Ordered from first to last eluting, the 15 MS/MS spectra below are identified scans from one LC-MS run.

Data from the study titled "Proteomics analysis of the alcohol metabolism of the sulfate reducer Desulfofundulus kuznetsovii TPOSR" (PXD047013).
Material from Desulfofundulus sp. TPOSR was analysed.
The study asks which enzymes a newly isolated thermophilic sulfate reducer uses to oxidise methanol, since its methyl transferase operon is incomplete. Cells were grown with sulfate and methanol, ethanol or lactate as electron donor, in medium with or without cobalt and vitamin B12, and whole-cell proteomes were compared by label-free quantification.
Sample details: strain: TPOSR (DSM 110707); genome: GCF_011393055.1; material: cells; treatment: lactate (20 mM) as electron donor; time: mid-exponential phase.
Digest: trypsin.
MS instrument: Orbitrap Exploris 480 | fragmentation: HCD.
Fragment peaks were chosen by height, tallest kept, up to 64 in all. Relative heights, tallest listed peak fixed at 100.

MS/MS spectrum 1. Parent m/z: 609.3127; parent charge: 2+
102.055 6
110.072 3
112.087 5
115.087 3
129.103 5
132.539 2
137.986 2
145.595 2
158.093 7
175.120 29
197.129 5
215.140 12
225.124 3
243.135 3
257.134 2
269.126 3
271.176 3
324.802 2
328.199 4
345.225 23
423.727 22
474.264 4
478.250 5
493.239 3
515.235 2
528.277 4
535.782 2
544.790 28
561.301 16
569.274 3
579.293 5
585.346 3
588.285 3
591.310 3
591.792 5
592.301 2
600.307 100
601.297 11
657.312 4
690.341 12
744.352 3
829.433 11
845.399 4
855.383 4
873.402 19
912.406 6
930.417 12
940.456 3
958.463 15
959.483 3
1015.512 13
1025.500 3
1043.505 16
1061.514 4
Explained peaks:
* 102.055 = a1
* 112.087 = immonium R-17
* 158.093 = y1-17
* 175.120 = y1
* 215.140 = a2
* 225.124 = b2-18
* 243.135 = b2
* 271.176 = y2-17
* 328.199 = y3-17
* 345.225 = y3
* 423.727 = y7^2
* 474.264 = y4
* 528.277 = b4
* 535.782 = y9-18^2
* 544.790 = y9^2
* 561.301 = y5
* 600.307 = parent-18^2
* 657.312 = b5
* 690.341 = y6
* 744.352 = b6
* 845.399 = a7
* 855.383 = b7-18
* 873.402 = b7
* 912.406 = b8-18
* 930.417 = b8
* 958.463 = y8-17
* 1015.512 = a9
* 1025.500 = b9-18
* 1043.505 = b9
Proposed sequence: ELERESEGLR
Chance of being right: 0.99
PTMs: none; Calculated monoisotopic mass: 1216.6048 Da

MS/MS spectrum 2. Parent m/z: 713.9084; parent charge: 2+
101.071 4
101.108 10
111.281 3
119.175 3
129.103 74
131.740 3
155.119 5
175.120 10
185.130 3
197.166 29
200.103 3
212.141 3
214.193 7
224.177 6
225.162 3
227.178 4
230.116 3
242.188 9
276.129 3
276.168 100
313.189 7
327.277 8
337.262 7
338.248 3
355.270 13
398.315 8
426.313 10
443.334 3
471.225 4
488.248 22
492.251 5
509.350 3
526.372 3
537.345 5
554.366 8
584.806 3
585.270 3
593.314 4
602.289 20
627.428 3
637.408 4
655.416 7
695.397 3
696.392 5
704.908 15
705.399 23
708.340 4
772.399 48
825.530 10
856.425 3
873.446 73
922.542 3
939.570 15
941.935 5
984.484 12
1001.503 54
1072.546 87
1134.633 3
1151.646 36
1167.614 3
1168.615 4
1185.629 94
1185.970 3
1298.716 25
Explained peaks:
* 101.071 = immonium Q
* 101.108 = a1
* 175.120 = y1
* 185.130 = internal LA
* 200.103 = internal AQ
* 214.193 = a2
* 224.177 = b2-18
* 225.162 = b2-17
* 227.178 = internal IL
* 230.116 = internal QT
* 242.188 = b2
* 276.168 = y2
* 313.189 = internal LAQ
* 327.277 = a3
* 337.262 = b3-18
* 338.248 = b3-17
* 355.270 = b3
* 398.315 = a4
* 426.313 = b4
* 471.225 = y4-17
* 488.248 = y4
* 492.251 = y9-18^2
* 526.372 = a5
* 537.345 = b5-17
* 554.366 = b5
* 584.806 = y11-17^2
* 585.270 = y5-17
* 593.314 = y11^2
* 602.289 = y5
* 637.408 = b6-18
* 655.416 = b6
* 704.908 = parent-18^2
* 705.399 = parent-17^2
* 772.399 = y7
* 825.530 = b8
* 856.425 = y8-17
* 873.446 = y8
* 922.542 = b9-17
* 939.570 = b9
* 984.484 = y9-17
* 1001.503 = y9
* 1072.546 = y10
* 1134.633 = b11-17
* 1151.646 = b11
* 1167.614 = y11-18
* 1168.615 = y11-17
* 1185.629 = y11
* 1298.716 = y12
Proposed sequence: KILAQTGINPDTR
Chance of being right: 0.99
PTMs: none; Calculated monoisotopic mass: 1425.7940 Da

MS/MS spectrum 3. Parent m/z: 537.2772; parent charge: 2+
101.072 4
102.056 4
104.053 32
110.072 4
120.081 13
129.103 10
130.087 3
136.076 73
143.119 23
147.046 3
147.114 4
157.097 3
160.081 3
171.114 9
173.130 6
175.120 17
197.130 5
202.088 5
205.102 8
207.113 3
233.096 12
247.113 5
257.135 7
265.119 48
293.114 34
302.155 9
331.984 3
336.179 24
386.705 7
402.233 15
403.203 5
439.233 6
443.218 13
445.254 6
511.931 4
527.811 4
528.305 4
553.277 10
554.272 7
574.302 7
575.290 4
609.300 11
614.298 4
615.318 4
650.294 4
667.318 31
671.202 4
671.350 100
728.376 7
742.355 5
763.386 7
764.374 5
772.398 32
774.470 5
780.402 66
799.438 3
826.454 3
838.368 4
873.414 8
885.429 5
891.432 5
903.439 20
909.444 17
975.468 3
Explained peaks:
* 101.072 = immonium Q
* 102.056 = immonium E
* 104.053 = immonium M
* 143.119 = a2
* 171.114 = b2
* 175.120 = y1
* 302.155 = b3
* 336.179 = y6^2
* 386.705 = y7^2
* 403.203 = b4
* 443.218 = y8-18^2
* 445.254 = y4
* 574.302 = y5
* 671.350 = y6
* 772.398 = y7
* 885.429 = y8-18
* 903.439 = y8
Proposed sequence: GLMTPEQAAR
Chance of being right: 0.99
PTMs: none; Calculated monoisotopic mass: 1072.5335 Da

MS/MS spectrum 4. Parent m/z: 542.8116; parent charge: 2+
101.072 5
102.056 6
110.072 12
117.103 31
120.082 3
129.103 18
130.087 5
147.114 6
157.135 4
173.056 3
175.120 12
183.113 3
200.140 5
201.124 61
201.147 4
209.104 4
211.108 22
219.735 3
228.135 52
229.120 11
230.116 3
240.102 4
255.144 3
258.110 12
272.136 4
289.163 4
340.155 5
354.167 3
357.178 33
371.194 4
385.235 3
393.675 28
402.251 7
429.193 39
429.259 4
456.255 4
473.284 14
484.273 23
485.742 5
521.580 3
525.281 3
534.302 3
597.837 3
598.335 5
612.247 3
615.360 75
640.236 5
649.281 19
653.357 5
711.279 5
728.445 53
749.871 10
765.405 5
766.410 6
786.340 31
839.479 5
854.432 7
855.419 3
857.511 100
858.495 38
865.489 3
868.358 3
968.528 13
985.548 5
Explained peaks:
* 101.072 = immonium Q
* 102.056 = immonium E
* 175.120 = y1
* 200.140 = a2
* 211.108 = b2-17
* 228.135 = b2
* 272.136 = y2-17
* 289.163 = y2
* 340.155 = b3-17
* 357.178 = b3
* 371.194 = internal QEI
* 402.251 = y3
* 456.255 = y4-17
* 473.284 = y4
* 484.273 = y9-18^2
* 534.302 = parent-17^2
* 598.335 = y6-17
* 615.360 = y6
* 728.445 = y7
* 839.479 = y8-18
* 968.528 = y9-17
* 985.548 = y9
Proposed sequence: VQEIAAAINR
Chance of being right: 0.99
PTMs: none; Calculated monoisotopic mass: 1083.6037 Da

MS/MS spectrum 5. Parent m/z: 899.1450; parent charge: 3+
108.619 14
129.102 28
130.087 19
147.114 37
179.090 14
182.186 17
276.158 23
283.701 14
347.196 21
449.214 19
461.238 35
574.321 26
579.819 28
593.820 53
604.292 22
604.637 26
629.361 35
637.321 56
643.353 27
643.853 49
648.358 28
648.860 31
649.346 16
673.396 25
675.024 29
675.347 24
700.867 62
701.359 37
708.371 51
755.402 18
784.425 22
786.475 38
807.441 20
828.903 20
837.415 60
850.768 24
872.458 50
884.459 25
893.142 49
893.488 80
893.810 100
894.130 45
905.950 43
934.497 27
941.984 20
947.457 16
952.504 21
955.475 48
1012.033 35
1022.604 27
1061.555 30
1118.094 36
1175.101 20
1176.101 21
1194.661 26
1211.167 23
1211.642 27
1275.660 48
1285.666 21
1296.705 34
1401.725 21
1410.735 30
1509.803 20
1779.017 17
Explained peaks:
* 129.102 = y1-18
* 130.087 = y1-17
* 147.114 = y1
* 276.158 = y2
* 347.196 = y3
* 449.214 = internal PHVD
* 461.238 = y4
* 574.321 = y5
* 593.820 = b10^2
* 643.353 = b11^2
* 648.358 = y12^2
* 648.860 = y12^2 M+1
* 673.396 = y6
* 700.867 = b12^2
* 755.402 = y14^2
* 786.475 = y7
* 828.903 = b15-17^2
* 837.415 = b15^2
* 872.458 = y16^2
* 893.142 = parent-18^3
* 905.950 = b16^2
* 934.497 = b8-18
* 952.504 = b8
* 955.475 = b17^2
* 1012.033 = b18^2
* 1022.604 = y9
* 1061.555 = b19^2
* 1118.094 = b20^2
* 1175.101 = b21^2
* 1194.661 = y11
* 1410.735 = y13
* 1509.803 = y14
Proposed sequence: GKHRPQFTPHVDTGDHVIVINAEK
Chance of being right: 0.99
PTMs: none; Calculated monoisotopic mass: 2694.3990 Da

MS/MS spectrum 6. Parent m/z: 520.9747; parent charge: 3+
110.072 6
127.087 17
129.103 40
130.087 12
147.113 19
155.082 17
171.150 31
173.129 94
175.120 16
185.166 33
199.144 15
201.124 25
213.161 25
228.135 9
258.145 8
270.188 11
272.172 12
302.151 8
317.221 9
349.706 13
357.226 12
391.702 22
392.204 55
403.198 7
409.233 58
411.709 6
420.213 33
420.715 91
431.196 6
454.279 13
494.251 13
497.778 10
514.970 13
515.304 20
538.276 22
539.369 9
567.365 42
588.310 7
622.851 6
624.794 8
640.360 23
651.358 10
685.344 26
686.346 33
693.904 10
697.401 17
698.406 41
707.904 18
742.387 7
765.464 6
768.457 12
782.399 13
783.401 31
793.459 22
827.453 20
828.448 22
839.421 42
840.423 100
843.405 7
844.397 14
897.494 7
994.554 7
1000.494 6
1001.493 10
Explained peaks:
* 110.072 = immonium H
* 129.103 = y1-18
* 130.087 = y1-17
* 147.113 = y1
* 173.129 = a2
* 201.124 = b2
* 317.221 = y3
* 357.226 = b3
* 454.279 = b4
* 494.251 = internal WHGL
* 497.778 = y8^2
* 514.970 = parent-18^3
* 515.304 = parent-17^3
* 539.369 = a5
* 567.365 = b5
* 622.851 = b10^2
* 640.360 = y5
* 651.358 = b11^2
* 707.904 = b12^2
* 765.464 = a7
* 768.457 = y6
* 793.459 = b7
* 897.494 = y7
* 994.554 = y8
Proposed sequence: SLRPLPEKWHGLK
Chance of being right: 0.99
PTMs: none; Calculated monoisotopic mass: 1559.8936 Da
Probably mixed in: SLGPFEPHR, 2+, precursor 520.27. Ions: y1 175.120, b3 258.145, y3 409.233, y4 538.276, y5 685.344, y6 782.399, y7 839.421

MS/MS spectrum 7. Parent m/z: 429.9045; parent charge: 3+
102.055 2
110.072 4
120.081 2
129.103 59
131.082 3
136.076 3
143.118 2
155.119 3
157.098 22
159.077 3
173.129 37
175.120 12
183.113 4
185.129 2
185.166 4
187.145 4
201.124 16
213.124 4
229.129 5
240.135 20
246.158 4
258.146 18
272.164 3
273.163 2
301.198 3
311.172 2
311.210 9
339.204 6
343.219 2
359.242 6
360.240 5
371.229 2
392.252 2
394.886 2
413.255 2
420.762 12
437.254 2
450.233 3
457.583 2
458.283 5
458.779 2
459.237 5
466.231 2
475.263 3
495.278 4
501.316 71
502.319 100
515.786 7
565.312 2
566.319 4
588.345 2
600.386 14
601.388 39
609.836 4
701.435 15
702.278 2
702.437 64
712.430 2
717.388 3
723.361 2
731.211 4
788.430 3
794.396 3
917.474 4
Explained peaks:
* 102.055 = immonium E
* 131.082 = a2
* 159.077 = b2
* 175.120 = y1
* 229.129 = y4-18^2
* 240.135 = b3-18
* 258.146 = b3
* 360.240 = y3
* 371.229 = b4
* 450.233 = y8-18^2
* 459.237 = y8^2
* 475.263 = y4
* 515.786 = y9^2
* 565.312 = y10^2
* 588.345 = y5
* 717.388 = y6
* 788.430 = y7
* 917.474 = y8
Proposed sequence: GTVIEAELDKGR
Chance of being right: 0.90
PTMs: none; Calculated monoisotopic mass: 1286.6830 Da

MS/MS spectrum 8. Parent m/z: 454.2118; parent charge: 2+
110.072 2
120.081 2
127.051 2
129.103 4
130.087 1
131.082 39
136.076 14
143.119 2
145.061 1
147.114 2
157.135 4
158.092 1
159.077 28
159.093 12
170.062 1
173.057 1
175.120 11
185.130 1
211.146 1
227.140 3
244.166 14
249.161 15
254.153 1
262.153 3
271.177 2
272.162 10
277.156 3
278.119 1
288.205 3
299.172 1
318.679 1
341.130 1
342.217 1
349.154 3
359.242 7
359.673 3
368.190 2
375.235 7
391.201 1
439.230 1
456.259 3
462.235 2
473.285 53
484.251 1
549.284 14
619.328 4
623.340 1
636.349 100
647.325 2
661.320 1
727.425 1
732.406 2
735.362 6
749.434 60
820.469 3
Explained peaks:
* 145.061 = a2
* 158.092 = y1-17
* 159.093 = immonium W
* 173.057 = b2
* 175.120 = y1
* 262.153 = y2
* 341.130 = b3-18
* 359.673 = y5-17^2
* 368.190 = y5^2
* 375.235 = y3
* 549.284 = y4
* 735.362 = y5
Proposed sequence: GDWC[Propionamide]ISR
Chance of being right: 0.90
PTMs: propionamide on C4; Calculated monoisotopic mass: 906.4018 Da
Probably mixed in: SALYNAIR, 2+, precursor 454.26. Ions: b2 159.077, b3 272.162, y2 288.205, y3 359.242, y4 473.285, y5 636.349, y6 749.434, y7 820.469

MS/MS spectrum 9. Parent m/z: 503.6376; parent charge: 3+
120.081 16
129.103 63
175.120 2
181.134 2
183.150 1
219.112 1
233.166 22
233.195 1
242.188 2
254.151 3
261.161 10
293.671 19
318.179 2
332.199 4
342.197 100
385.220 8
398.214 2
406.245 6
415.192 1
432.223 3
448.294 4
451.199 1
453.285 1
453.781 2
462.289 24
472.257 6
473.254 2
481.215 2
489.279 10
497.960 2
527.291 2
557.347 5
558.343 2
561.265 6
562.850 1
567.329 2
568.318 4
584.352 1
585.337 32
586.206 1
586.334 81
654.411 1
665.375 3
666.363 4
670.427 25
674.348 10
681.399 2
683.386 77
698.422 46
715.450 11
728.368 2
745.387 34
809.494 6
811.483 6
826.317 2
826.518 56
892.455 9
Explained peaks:
* 175.120 = y1
* 242.188 = internal IK
* 293.671 = y6^2
* 342.197 = y7^2
* 385.220 = b3
* 406.245 = y8^2
* 453.285 = b8-18^2
* 453.781 = b8-17^2
* 462.289 = b8^2
* 472.257 = b4
* 489.279 = y5
* 497.960 = parent-17^3
* 557.347 = a5
* 562.850 = y11^2
* 567.329 = b5-18
* 585.337 = b5
* 586.334 = y6
* 665.375 = y7-18
* 666.363 = y7-17
* 670.427 = a6
* 681.399 = b6-17
* 683.386 = y7
* 698.422 = b6
* 809.494 = b7-17
* 811.483 = y8
* 826.518 = b7
Proposed sequence: RLDSLIKPPGSLGR
Chance of being right: 0.99
PTMs: none; Calculated monoisotopic mass: 1507.8835 Da
Probably mixed in: LFALENGNK, 2+, precursor 503.28. Ions: b2 261.161, y3 318.179, b3 332.199, y4 432.223, y5 561.265, y6 674.348, b7 745.387, y8 892.455

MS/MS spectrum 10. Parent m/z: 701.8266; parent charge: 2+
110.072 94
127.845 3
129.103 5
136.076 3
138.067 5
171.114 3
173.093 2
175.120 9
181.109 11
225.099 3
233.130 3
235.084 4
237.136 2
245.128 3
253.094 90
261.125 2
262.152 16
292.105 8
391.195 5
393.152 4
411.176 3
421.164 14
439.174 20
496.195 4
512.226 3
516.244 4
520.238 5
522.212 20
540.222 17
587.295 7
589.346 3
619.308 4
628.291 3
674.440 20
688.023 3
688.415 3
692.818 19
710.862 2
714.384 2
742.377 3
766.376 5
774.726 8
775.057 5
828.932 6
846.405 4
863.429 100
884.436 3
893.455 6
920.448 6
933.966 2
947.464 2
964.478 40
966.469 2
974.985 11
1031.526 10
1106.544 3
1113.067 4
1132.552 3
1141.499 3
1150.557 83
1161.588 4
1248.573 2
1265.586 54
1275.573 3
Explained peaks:
* 110.072 = immonium H
* 175.120 = y1
* 225.099 = a2
* 235.084 = b2-18
* 245.128 = y2-17
* 253.094 = b2
* 262.152 = y2
* 391.195 = y3
* 411.176 = a3
* 421.164 = b3-18
* 439.174 = b3
* 512.226 = a4
* 520.238 = y4
* 522.212 = b4-18
* 540.222 = b4
* 619.308 = y5
* 692.818 = parent-18^2
* 766.376 = y6
* 846.405 = y7-17
* 863.429 = y7
* 964.478 = y8
* 1132.552 = y9-18
* 1141.499 = b9
* 1150.557 = y9
* 1265.586 = y10
Proposed sequence: HDWTPFVEESR
Chance of being right: 0.99
PTMs: none; Calculated monoisotopic mass: 1401.6313 Da

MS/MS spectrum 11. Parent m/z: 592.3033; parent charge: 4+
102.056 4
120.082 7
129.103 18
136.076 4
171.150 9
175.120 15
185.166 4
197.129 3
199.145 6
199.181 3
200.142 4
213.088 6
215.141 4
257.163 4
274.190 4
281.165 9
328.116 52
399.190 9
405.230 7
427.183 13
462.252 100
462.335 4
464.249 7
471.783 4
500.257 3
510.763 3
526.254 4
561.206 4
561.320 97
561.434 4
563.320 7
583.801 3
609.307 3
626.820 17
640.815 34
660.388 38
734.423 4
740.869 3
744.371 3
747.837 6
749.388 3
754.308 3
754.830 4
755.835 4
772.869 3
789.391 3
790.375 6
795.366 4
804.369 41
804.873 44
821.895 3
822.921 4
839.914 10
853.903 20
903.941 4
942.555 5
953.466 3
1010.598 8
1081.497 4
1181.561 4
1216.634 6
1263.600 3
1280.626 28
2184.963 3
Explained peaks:
* 102.056 = immonium E
* 136.076 = immonium Y
* 171.150 = internal VV-28
* 175.120 = y1
* 197.129 = internal VP
* 199.145 = internal VV
* 200.142 = b2
* 213.088 = internal PD
* 257.163 = y2-17
* 274.190 = y2
* 281.165 = y5^2
* 328.116 = internal PDD
* 405.230 = y3
* 427.183 = internal VPDD
* 462.252 = y4
* 526.254 = internal PDDVV
* 561.320 = y5
* 640.815 = b11^2
* 660.388 = y6
* 754.308 = b6
* 795.366 = b14-18^2
* 804.369 = b14^2
* 804.873 = b14^2 M+1
* 853.903 = b15^2
* 1181.561 = b10
* 1216.634 = b11-64
* 1263.600 = b11-17
* 1280.626 = b11
Proposed sequence: AKEYM[Oxidation]DKGELVPDDVVVGMVR
Chance of being right: 0.99
PTMs: oxidation on M5; Calculated monoisotopic mass: 2365.1658 Da

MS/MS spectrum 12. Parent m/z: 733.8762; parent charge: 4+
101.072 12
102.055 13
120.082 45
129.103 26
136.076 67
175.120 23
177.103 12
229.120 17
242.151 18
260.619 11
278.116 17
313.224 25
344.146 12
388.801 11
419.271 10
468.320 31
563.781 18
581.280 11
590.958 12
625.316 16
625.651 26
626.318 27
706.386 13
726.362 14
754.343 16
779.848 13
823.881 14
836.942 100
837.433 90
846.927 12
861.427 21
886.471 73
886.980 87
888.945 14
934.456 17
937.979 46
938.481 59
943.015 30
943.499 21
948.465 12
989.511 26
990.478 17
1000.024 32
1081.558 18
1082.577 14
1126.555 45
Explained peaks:
* 101.072 = a1
* 102.055 = immonium E
* 120.082 = immonium F
* 136.076 = immonium Y
* 175.120 = y1
* 726.362 = y11-17^2
* 754.343 = b8-17
* 836.942 = y13^2
* 861.427 = y6
* 886.471 = y14^2
* 886.980 = y14^2 M+1
* 943.015 = y15^2
* 989.511 = y7
* 1000.024 = y16^2
* 1081.558 = y17^2
Proposed sequence: QDNAAGTLYNLVGFQTHLKWDEQKR
Chance of being right: 0.90
PTMs: none; Calculated monoisotopic mass: 2931.4628 Da

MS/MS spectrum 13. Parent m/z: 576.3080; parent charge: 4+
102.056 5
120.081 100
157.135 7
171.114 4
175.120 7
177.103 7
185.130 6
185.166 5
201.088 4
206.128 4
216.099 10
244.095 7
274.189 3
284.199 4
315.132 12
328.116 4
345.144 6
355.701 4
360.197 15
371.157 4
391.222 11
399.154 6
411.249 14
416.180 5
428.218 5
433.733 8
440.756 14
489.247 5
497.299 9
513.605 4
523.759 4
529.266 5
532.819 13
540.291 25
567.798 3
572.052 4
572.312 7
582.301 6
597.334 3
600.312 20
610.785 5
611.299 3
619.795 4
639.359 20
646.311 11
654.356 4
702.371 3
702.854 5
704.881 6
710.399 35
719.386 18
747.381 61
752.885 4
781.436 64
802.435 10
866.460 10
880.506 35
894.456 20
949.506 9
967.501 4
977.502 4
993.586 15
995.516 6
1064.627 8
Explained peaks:
* 102.056 = immonium E
* 120.081 = immonium F
* 157.135 = a2
* 171.114 = internal VA
* 175.120 = y1
* 185.130 = b2
* 201.088 = internal EA
* 206.128 = y3^2
* 216.099 = internal TN
* 244.095 = internal NE
* 274.189 = y2
* 284.199 = internal ALV
* 315.132 = internal NEA
* 345.144 = internal TNE
* 355.701 = y6^2
* 391.222 = y7^2
* 411.249 = y3
* 416.180 = internal TNEA
* 428.218 = internal NEAL
* 440.756 = y8^2
* 489.247 = b9-18^2
* 497.299 = y9^2
* 532.819 = y10^2
* 540.291 = y4
* 572.052 = parent-17^4
* 582.301 = b6-18
* 597.334 = y11^2
* 600.312 = b6
* 610.785 = b11-18^2
* 619.795 = b11^2
* 639.359 = y5
* 646.311 = b12-18^2
* 654.356 = y12^2
* 702.854 = b13-18^2
* 704.881 = y13^2
* 710.399 = y6
* 719.386 = a7
* 747.381 = b7
* 752.885 = b14-17^2
* 781.436 = y7
* 866.460 = a8
* 880.506 = y8
* 894.456 = b8
* 993.586 = y9
* 1064.627 = y10
Proposed sequence: AIRDGSFFTNEALVAAVEHVR
Chance of being right: 0.99
PTMs: none; Calculated monoisotopic mass: 2301.1866 Da

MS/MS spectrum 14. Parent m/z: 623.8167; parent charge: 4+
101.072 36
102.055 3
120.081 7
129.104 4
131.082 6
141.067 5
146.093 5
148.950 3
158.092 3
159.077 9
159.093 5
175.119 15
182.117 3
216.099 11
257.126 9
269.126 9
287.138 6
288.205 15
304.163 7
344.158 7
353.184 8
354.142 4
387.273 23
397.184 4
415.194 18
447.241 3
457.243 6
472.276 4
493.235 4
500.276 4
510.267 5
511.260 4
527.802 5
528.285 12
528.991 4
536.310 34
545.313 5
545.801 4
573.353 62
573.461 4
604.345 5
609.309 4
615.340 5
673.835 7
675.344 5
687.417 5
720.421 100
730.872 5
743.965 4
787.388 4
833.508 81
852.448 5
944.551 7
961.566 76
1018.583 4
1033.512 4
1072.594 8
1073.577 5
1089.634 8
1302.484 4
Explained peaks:
* 101.072 = immonium Q
* 102.055 = immonium E
* 158.092 = y1-17
* 159.093 = immonium W
* 175.119 = y1
* 287.138 = y2-17
* 304.163 = y2
* 528.285 = y4-18
* 604.345 = b5
* 609.309 = y10^2
* 673.835 = y11^2
* 675.344 = y5
* 787.388 = y13^2
* 1033.512 = b8
Proposed sequence: KYAQIWENIEDELGKEELER
Chance of being right: 0.90
PTMs: none; Calculated monoisotopic mass: 2491.2231 Da
Probably mixed in: ASQQLFWVLR, 2+, precursor 624.35. Ions: b2 159.077, y2 288.205, y3 387.273, b4 415.194, y4 573.353, y5 720.421, y6 833.508, y7 961.566, b9 1073.577

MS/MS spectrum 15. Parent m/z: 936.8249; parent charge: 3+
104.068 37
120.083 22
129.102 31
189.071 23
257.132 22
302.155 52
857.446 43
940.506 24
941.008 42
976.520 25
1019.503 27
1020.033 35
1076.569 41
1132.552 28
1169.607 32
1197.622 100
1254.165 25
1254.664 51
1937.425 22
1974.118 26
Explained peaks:
* 120.083 = immonium F
* 189.071 = b2
* 302.155 = b3
* 857.446 = y8
* 940.506 = y16^2
* 941.008 = y16^2 M+1
* 976.520 = b18^2
* 1019.503 = y18^2
* 1132.552 = y10
* 1197.622 = y22^2
* 1254.165 = y23^2
* 1254.664 = b13-18
Proposed sequence: GMILGGELSAPVFFEKQFPSQAIGER
Chance of being right: 0.90
PTMs: none; Calculated monoisotopic mass: 2807.4316 Da